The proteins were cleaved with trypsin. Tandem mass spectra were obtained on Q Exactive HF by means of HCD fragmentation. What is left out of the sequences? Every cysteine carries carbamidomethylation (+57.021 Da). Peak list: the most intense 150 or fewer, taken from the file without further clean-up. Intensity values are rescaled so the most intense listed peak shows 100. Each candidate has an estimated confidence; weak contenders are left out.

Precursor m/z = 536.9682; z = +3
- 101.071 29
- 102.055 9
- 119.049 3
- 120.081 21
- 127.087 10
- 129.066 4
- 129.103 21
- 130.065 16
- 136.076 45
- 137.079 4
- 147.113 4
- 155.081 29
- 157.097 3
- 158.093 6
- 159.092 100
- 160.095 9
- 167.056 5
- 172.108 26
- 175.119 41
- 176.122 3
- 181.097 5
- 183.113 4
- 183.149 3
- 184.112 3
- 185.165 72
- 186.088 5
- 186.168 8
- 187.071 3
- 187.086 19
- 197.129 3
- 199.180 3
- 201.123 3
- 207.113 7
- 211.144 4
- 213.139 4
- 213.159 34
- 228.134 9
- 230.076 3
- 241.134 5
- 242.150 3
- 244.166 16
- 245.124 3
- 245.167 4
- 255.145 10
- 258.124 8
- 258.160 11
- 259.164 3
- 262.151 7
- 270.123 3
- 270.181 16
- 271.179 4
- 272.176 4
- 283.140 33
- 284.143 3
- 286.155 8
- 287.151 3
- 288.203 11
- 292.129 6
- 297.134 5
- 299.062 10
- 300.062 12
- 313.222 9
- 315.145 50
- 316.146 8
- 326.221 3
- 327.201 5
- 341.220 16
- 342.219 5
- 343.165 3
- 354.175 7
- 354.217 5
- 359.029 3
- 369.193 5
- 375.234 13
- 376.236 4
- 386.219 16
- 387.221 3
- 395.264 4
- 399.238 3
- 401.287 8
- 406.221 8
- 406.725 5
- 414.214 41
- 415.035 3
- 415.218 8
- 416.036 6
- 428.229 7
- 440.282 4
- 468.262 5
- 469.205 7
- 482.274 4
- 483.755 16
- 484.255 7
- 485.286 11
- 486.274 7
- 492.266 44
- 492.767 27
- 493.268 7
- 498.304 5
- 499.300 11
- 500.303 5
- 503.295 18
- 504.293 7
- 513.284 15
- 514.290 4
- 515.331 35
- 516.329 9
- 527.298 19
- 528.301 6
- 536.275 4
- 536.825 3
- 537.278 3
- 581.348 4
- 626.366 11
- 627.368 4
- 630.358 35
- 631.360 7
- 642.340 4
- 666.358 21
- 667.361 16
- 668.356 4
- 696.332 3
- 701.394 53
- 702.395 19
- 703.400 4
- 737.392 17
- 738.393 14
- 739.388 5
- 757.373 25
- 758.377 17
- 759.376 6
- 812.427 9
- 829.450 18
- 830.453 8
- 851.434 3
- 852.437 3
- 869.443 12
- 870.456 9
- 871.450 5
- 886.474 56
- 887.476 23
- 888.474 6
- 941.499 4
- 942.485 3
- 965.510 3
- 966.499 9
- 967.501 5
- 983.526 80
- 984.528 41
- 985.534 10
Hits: {"IVGAWVPGQADNLLR": 0.99}
Elemental formula: C73H117N21O20
Theoretical neutral mass: 1607.8784 Da
Intensity explained: 67%
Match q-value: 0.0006
Neutral mass: 1607.883 Da
Stretches of unproven order: I1-V2
What each peak is: 175.119 [y1], 288.203 [y2], 401.287 [y3], 515.331 [y4], 630.358 [y5], 701.394 [y6], 829.450 [y7], 886.474 [y8], 983.526 [y9], 492.266 [y9²⁺], 213.159 [b2], 270.181 [b3], 341.220 [b4], 527.298 [b5], 626.366 [b6], 158.093 [y1-NH3], 271.179 [y2-NH3], 498.304 [y4-NH3], 812.427 [y7-NH3], 406.221 [y7-H2O²⁺], 869.443 [y8-NH3], 965.510 [y9-H2O], 966.499 [y9-NH3], 483.755 [y9-NH3²⁺], 185.165 [a2], 313.222 [a4], 499.300 [a5], 127.087 [internal PG-CO], 129.066 [internal GA], 129.103 [internal VG-CO], 155.081 [internal PG], 157.097 [internal VG], 186.088 [internal GQ], 187.071 [internal AD], 197.129 [internal VP], 228.134 [internal NL], 230.076 [internal DN], 258.124 [internal AW], 258.160 [internal WV-CO], 283.140 [internal PGQ], 286.155 [internal WV], 315.145 [internal GAW], 354.175 [internal PGQA], 414.214 [internal VGAW], 469.205 [internal PGQAD], 101.071 [immonium Q], 159.092 [immonium W], 160.095 [immonium W iso1], 176.122 [y1 iso1], 186.168 [a2 iso1], 259.164 [internal WV-CO iso1], 284.143 [internal PGQ iso1], 316.146 [internal GAW iso1], 406.725 [y7-H2O²⁺ iso1], 415.218 [internal VGAW iso1], 484.255 [y9-NH3²⁺ iso1], 492.767 [y9²⁺ iso1], 493.268 [y9²⁺ iso2], 500.303 [a5 iso1], 528.301 [b5 iso1], 627.368 [b6 iso1], 631.360 [y5 iso1], 702.395 [y6 iso1], 703.400 [y6 iso2], 830.453 [y7 iso1], 887.476 [y8 iso1], 888.474 [y8 iso2], 967.501 [y9-NH3 iso1], 984.528 [y9 iso1], 985.534 [y9 iso2]